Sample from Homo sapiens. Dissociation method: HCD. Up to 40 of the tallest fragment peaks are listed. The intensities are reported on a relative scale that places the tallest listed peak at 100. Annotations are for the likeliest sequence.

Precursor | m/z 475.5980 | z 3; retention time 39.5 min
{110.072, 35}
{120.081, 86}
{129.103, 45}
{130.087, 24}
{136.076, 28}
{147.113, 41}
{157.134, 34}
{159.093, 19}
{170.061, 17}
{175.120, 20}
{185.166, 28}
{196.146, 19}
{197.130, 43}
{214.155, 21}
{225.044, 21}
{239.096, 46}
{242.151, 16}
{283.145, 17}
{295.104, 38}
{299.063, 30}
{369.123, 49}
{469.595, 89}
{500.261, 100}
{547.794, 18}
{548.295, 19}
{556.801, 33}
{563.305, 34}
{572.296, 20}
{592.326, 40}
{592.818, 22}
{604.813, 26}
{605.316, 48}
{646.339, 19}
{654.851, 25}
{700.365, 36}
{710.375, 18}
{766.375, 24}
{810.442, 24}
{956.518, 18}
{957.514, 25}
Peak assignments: 147.113 y1, 563.305 y5, 700.365 y6, 500.261 y9 2+, 556.801 y10 2+, 592.326 y11 2+, 242.151 b2, 129.103 y1-H2O, 130.087 y1-NH3, 547.794 y10-H2O 2+, 548.295 y10-NH3 2+, 214.155 a2, 469.595 p-H2O 3+, 110.072 imm. H
Peptide call: QLALGLEHSETVK, 99%
Modified residues: none
Matched intensity: 42%
Cleavages seen: 6 of 12
Residues whose order the peaks leave open: Q1-L2, G5-E7, S9-V12